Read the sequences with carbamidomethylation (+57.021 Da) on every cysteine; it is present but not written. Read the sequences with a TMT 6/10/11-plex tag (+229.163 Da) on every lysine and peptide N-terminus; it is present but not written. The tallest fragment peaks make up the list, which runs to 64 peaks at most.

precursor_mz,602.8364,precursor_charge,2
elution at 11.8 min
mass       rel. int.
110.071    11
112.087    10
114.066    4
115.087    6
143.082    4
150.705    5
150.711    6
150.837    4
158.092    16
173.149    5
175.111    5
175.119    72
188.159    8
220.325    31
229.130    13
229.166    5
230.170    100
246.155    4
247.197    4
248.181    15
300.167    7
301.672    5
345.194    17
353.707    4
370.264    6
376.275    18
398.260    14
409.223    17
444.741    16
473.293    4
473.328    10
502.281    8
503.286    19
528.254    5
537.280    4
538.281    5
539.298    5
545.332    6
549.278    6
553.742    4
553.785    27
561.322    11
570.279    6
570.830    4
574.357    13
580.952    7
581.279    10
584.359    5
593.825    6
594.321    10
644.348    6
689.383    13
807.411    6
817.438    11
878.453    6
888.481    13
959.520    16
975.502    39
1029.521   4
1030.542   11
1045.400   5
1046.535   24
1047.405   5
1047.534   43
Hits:
- PAYQQAAAR: 99%
Modified residues: only the fixed ones
Calculated monoisotopic mass: 1203.6563 Da
Precursor mass error: +1.6 ppm
Intensity explained: 43%
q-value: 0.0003
Source protein: Nicotinate-nucleotide--dimethylbenzimidazole phosphoribosyltransferase (cobT, A0A6P1ZD86)
Taxon: Oceanidesulfovibrio marinus
Stretches of unproven order: none
Assigned peaks: 230.170 is whole tag, 175.119 is y1, 959.520 is b7, 158.092 is y1-NH3, 398.260 is b2, 229.130 is y2-NH3, 888.481 is b6, 689.383 is b4, 561.322 is b3, 817.438 is b5, 1030.542 is b8, 112.087 is imm(R-NH3), 594.321 is p-NH3²⁺, 300.167 is y3-NH3, 644.348 is y6, 878.453 is y8, 593.825 is p-H2O²⁺, 370.264 is a2, 807.411 is y7, 246.155 is y2

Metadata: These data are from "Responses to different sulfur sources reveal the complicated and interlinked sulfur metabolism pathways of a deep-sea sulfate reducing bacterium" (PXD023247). Taxon: Oceanidesulfovibrio marinus. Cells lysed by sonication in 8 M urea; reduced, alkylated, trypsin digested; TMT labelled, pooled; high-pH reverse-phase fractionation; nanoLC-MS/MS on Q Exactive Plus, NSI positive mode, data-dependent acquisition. The digesting enzyme was trypsin. MS/MS on Q Exactive Plus, fragmentation by HCD.